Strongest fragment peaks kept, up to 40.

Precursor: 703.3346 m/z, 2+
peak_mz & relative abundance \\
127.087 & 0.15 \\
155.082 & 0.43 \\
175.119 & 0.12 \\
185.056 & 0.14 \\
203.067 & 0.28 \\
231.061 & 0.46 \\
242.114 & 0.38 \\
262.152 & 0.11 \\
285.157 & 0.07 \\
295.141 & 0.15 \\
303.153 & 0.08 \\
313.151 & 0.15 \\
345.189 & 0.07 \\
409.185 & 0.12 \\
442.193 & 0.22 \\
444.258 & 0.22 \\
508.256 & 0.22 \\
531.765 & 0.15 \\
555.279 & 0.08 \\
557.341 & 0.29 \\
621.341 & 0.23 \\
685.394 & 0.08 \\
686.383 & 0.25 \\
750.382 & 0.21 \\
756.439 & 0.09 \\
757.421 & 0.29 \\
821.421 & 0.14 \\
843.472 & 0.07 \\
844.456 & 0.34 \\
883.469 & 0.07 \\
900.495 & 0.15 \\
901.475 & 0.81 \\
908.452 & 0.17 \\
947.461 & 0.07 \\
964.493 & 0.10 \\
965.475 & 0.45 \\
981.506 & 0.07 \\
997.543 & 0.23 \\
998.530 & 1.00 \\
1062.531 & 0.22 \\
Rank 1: DDLPGSAQ[+0.9840]IVM[+15.9949]SR (99%)
Modifications: deamidation on Q8 and oxidation on M11
Chemical formula: C57H96N16O23S
Theoretical neutral mass: 1404.6555 Da
Precursor error: -0.6 ppm
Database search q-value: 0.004
Protein: Dihydrofolate reductase HdrA (hdrA, P15093)
Position in protein: 54-66
Peak labels: 175.119: y1, 203.067: a2, 231.061: b2, 242.114: int PGS, 262.152: y2, 313.151: int PGSA, 345.189: y3-CH4SO, 409.185: y3, 442.193: int PGSAQ[+0.9840], 444.258: y4-CH4SO, 508.256: y4, 531.765: y10^2, 555.279: int PGSAQ[+0.9840]I, 557.341: y5-CH4SO, 621.341: y5, 686.383: y6-CH4SO, 750.382: y6, 757.421: y7-CH4SO, 821.421: y7, 844.456: y8-CH4SO, 901.475: y9-CH4SO, 908.452: y8, 947.461: y9-H2O, 965.475: y9, 998.530: y10-CH4SO, 1062.531: y10

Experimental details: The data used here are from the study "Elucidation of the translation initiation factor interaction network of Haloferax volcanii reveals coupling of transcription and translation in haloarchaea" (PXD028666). The sample was taken from Haloferax volcanii. The sample: material: cytoplasmic extract, nickel affinity eluate; extract: His6-tag co-affinity isolation, tryptic digest. Protease used: trypsin. Spectra were acquired by HCD fragmentation; the instrument was LTQ Orbitrap Velos.